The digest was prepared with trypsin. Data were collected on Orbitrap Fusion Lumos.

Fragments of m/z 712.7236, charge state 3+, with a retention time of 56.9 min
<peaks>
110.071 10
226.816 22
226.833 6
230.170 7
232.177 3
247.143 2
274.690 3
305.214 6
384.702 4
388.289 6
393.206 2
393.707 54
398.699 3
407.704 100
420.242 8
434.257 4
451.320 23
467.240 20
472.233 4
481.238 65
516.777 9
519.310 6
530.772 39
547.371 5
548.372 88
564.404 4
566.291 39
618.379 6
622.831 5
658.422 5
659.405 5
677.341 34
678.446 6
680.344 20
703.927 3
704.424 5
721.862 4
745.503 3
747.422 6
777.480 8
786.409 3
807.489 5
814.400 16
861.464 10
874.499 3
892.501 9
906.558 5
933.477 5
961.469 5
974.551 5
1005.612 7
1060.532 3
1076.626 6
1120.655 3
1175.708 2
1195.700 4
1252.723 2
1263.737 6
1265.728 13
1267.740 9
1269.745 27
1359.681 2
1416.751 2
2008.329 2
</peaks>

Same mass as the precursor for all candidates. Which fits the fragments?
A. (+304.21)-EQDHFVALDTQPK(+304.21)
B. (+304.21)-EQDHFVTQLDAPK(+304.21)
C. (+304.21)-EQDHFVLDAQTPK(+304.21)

(+304.21)-EQDHFVALDTQPK(+304.21), labeled A. Matched b and y fragment ions: 18 for A, 13 for B and 16 for C.

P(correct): 0.99
Ion assignments:
mz,ion
110.071,H immonium
247.143,int(FV)
274.690,y2 2+
305.214,tag ion
398.699,b4-H2O 2+
407.704,b4 2+
434.257,b1
451.320,y1
472.233,b5-H2O 2+
481.238,b5 2+
530.772,b6 2+
548.372,y2
566.291,b7 2+
622.831,b8 2+
658.422,y3-H2O
659.405,y3-NH3
677.341,b3
680.344,b9 2+
721.862,b10-H2O 2+
777.480,y4
786.409,a4
814.400,b4
874.499,y5-H2O
892.501,y5
933.477,a5
961.469,b5
1060.532,b6
1076.626,y7
1359.681,b9
Further peaks fit a co-eluting peptide: (+304.21)-DVVENIK(+304.21) (2+, m/z 712.93): b2 519.310, y2 564.404, b3 618.379, y3 678.446, b4 747.422, y4 807.489, b5 861.464, y5 906.558, b6 974.551